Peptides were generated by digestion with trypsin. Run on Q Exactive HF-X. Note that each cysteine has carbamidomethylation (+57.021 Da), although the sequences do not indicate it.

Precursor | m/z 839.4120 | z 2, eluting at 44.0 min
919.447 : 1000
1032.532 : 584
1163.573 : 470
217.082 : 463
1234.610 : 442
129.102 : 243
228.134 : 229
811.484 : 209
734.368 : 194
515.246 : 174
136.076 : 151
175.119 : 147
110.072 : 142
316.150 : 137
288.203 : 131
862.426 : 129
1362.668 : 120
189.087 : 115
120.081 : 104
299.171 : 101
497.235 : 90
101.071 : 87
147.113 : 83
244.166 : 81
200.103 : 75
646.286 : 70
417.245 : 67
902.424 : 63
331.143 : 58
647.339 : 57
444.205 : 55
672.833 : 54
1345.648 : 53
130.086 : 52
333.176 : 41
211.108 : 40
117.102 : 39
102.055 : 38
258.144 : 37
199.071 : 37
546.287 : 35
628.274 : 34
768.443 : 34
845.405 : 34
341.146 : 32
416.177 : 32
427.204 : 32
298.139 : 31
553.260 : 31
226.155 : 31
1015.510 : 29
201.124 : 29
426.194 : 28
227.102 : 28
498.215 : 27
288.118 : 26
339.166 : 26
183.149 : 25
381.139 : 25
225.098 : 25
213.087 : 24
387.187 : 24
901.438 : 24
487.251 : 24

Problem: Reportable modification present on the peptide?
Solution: No modifications to list.

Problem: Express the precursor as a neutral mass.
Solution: 1676.809 Da [(m/z − 1.00728) × 2].

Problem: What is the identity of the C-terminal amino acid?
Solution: R, that is, arginine.

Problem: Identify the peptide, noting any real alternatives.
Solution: SEVQAMLGQSTEELR
Conf.: 99%
Next best: n/a

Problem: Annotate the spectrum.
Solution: immonium Q (101.071), immonium E (102.055), y1+ (175.119), a2+ (189.087), b2-H2O+ (199.071), internal-QA (200.103), b2+ (217.082), internal-VQ (228.134), y2+ (288.203), b3-H2O+ (298.139), internal-VQA (299.171), b3+ (316.150), internal-QAM (331.143), y3+ (417.245), b4-H2O+ (426.194), b4+ (444.205), a5+ (487.251), b5-H2O+ (497.235), b5-NH3+ (498.215), b5+ (515.246), y4+ (546.287), b6-H2O+ (628.274), b6+ (646.286), y5+ (647.339), y12-H2O++ (672.833), y6+ (734.368), y7-NH3+ (845.405), y7+ (862.426), y8-H2O+ (901.438), y8-NH3+ (902.424), y8+ (919.447), y9-NH3+ (1015.510), y9+ (1032.532), y10+ (1163.573), y11+ (1234.610), y12-NH3+ (1345.648), y12+ (1362.668)